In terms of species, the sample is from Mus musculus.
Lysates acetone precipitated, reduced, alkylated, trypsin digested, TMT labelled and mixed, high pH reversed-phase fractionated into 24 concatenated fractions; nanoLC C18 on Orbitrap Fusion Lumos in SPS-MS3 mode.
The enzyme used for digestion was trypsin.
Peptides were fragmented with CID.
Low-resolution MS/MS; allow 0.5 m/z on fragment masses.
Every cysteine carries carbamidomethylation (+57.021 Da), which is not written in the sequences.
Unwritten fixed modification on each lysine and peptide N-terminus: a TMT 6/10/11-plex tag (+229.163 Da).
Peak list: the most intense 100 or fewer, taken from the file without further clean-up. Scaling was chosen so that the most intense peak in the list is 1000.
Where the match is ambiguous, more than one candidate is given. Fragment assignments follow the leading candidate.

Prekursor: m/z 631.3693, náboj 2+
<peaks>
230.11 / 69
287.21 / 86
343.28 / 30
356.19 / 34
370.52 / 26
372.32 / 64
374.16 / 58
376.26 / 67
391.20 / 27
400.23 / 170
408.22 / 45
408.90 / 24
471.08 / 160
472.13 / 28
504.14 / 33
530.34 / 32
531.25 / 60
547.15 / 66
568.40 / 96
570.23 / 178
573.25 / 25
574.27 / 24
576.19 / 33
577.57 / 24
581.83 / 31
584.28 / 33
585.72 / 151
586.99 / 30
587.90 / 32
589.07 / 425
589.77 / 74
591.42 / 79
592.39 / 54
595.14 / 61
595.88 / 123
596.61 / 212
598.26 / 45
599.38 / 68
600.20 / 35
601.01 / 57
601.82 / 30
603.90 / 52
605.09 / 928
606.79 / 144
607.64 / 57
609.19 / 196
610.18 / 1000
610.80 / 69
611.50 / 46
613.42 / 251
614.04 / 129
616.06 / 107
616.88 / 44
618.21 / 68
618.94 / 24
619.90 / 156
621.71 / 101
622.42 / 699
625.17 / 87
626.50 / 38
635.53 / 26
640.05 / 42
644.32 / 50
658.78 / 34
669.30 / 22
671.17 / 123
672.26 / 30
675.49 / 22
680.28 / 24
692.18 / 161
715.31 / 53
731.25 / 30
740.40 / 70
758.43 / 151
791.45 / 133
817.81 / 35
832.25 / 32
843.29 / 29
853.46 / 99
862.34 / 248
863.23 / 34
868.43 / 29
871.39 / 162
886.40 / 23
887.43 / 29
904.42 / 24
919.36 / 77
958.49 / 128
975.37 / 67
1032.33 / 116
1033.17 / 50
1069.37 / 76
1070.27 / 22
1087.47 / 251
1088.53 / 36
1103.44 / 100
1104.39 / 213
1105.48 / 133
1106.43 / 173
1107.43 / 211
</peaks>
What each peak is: [(287.21, "b1 or y5-H2O++"), (391.20, "y3"), (400.23, "b2"), (471.08, "b3"), (472.13, "b3 isotope"), (504.14, "y4"), (570.23, "b4"), (573.25, "y5-H2O"), (622.42, "precursor-H2O++"), (671.17, "b5"), (672.26, "b5 isotope"), (692.18, "y6"), (740.40, "b6-H2O"), (758.43, "b6"), (791.45, "y7"), (853.46, "b7-H2O"), (862.34, "y8"), (863.23, "y8 isotope"), (871.39, "b7"), (958.49, "b8"), (975.37, "y9"), (1087.47, "b9"), (1088.53, "b9 isotope")]
Ranking:
* GLAVTSISER, probability 99%
PTMs: only the fixed ones | Elemental formula: C51[13C]4H97N14[15N]O18 | Monoisotopic mass: 1260.7241 Da | Precursor error: -0.0 ppm | Bonds covered: 9 of 9 | Protein match: Biorientation of chromosomes in cell division protein 1-like 1 (Bod1l, E9Q6J5)